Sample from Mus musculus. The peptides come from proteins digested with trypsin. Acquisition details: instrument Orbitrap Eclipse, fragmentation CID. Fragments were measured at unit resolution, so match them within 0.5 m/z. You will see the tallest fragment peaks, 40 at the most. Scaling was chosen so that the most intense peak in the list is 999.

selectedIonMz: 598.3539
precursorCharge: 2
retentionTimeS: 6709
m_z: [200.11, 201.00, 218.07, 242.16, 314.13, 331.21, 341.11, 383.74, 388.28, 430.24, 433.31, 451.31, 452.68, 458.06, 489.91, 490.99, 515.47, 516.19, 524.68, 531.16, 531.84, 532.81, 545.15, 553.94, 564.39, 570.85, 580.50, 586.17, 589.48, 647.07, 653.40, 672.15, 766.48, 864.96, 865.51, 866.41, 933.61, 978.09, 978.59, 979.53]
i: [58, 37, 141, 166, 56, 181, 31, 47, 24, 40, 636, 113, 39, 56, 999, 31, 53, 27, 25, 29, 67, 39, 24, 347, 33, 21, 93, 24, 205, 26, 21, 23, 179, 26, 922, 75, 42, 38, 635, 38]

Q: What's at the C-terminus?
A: A (alanine).

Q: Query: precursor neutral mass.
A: Evaluating 2 × (m/z − 1.00728) gives 1194.693 Da.

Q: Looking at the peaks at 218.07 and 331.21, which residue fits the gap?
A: Spacing 113.14 -> leucine or isoleucine (L/I), residue mass 113.08.

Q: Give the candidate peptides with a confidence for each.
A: [TMTpro]-FSNLVLQA [0.99]

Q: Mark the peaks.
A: 218.07 [y2], 331.21 [y3], 430.24 [y4], 653.40 [b3], 766.48 [b4], 865.51 [b5], 978.59 [b6], 200.11 [y2-H2O], 314.13 [y3-NH3], 589.48 [p-H2O++], 866.41 [b5 isotope], 979.53 [b6 isotope]